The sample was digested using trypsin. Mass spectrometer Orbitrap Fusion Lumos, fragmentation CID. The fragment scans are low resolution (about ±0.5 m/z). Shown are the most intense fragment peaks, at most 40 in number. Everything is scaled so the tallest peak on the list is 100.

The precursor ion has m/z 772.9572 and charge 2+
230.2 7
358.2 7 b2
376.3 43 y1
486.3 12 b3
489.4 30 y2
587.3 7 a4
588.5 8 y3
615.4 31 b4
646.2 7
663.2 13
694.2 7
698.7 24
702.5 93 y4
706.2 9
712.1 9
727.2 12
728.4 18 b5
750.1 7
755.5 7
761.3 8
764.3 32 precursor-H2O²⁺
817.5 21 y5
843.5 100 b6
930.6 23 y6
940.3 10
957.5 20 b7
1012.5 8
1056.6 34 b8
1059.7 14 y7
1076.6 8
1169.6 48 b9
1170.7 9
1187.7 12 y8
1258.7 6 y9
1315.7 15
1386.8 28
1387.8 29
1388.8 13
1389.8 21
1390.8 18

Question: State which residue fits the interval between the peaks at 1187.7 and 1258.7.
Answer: Between the peaks lies a gap of 71.0, matching alanine (A), for which the residue mass is 71.0.

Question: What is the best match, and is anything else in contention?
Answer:
1. [TMT6plex]-GAQELDNVIK[TMT6plex] (confidence 99%)

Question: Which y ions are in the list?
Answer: y1, y2, y3, y4, y5, y6, y7, y8 and y9.